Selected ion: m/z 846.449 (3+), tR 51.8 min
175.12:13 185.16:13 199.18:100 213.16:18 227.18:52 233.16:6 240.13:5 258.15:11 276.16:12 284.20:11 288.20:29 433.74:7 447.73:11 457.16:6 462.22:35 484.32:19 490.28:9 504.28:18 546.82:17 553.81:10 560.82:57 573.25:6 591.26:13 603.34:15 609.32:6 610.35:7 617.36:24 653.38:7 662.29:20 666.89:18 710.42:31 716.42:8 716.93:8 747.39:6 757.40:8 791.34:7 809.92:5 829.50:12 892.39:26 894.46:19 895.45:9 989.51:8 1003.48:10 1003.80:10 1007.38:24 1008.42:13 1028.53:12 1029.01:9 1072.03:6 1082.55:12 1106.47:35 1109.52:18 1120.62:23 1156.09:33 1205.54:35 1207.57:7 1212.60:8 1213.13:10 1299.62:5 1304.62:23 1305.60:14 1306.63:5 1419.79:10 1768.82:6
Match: ILFGELRPGHIVVVDTEAEGEEK, 99%
Molecular formula: C113H181N29O37
Calculated mass: 2536.3173 Da
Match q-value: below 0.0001
Measured neutral mass: 2536.325 Da
Order not shown by the fragments: G4-E5, L6-R7, P8-H10, V14-D15, G20-E21, E22-K23
Peak assignments: 276.16 (y_2); 462.22 (y_4); 591.26 (y_5); 662.29 (y_6); 791.34 (y_7); 892.39 (y_8); 1106.47 (y_10); 1205.54 (y_11); 1304.62 (y_12); 989.51 (y_18(2+)); 1082.55 (y_20(2+)); 1156.09 (y_21(2+)); 1212.60 (y_22(2+)); 227.18 (b_2); 829.50 (b_7); 1120.62 (b_10); 560.82 (b_10(2+)); 617.36 (b_11(2+)); 666.89 (b_12(2+)); 716.42 (b_13(2+)); 258.15 (y_2-H2O); 573.25 (y_5-H2O); 199.18 (a_2); 185.16 (int IV-CO); 213.16 (int IV); 716.93 (b_13(2+) isotope)

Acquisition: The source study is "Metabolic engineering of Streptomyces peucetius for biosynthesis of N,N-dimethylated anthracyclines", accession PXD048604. Sample from Streptomyces peucetius subsp. caesius. The industrial Streptomyces peucetius strain G001 was engineered with aclarubicin and rhodomycin pathway genes and a dnrS deletion to produce N,N-dimethylated anthracyclines. Label-free quantitative proteomics of the engineered strain MAG304, grown in E1 medium and harvested after 2, 3 or 4 days, was used to check whether the P450 DoxA is abundant enough. The protein sample was treated with trypsin for digestion. Precursors were fragmented using HCD; instrument: Q Exactive HF.